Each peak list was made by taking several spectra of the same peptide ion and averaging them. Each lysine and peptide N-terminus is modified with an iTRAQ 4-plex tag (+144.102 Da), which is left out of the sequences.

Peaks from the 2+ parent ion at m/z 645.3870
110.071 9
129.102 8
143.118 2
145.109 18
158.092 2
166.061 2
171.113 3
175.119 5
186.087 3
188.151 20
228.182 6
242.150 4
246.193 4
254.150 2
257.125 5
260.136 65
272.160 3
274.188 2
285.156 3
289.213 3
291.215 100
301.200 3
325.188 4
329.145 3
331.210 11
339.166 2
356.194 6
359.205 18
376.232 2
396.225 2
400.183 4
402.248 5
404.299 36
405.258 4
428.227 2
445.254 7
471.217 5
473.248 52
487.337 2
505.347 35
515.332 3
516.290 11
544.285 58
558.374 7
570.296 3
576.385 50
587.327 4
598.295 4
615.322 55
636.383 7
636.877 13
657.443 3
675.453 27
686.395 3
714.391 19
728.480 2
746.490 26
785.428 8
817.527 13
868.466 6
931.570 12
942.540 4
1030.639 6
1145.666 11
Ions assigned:
291.215,y1
404.299,y2
505.347,y3
576.385,y4
675.453,y5
746.490,y6
817.527,y7
931.570,y8
1030.639,y9
260.136,b1
359.205,b2
473.248,b3
544.285,b4
615.322,b5
714.391,b6
785.428,b7
274.188,y1-NH3
487.337,y3-H2O
558.374,y4-H2O
657.443,y5-H2O
728.480,y6-H2O
598.295,b5-NH3
868.466,b8-H2O
331.210,a2
445.254,a3
516.290,a4
587.327,a5
686.395,a6
636.383,parent-H2O 2+
636.877,parent-NH3 2+
143.118,int(AV-CO)
158.092,int(NA-CO)
171.113,int(AV)
186.087,int(NA)
242.150,int(AAV)
254.150,int(VAT-H2O)
257.125,int(NAA)
272.160,int(VAT)
285.156,int(VNA)
356.194,int(VNAA)
145.109,cleaved tag
Potential peptides:
* DVNAAVATIK (confidence 0.99)
PTMs: only the fixed ones; Molecular formula: C51[13C]6H100N14[15N]2O17; Theoretical neutral mass: 1288.7594 Da; Matched intensity: 86%; Backbone bonds with an ion: 9 of 9; Order not fixed by the main ion series: none

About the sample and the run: The sample was prepared from Plasmodium falciparum. Fragment ions were generated by HCD.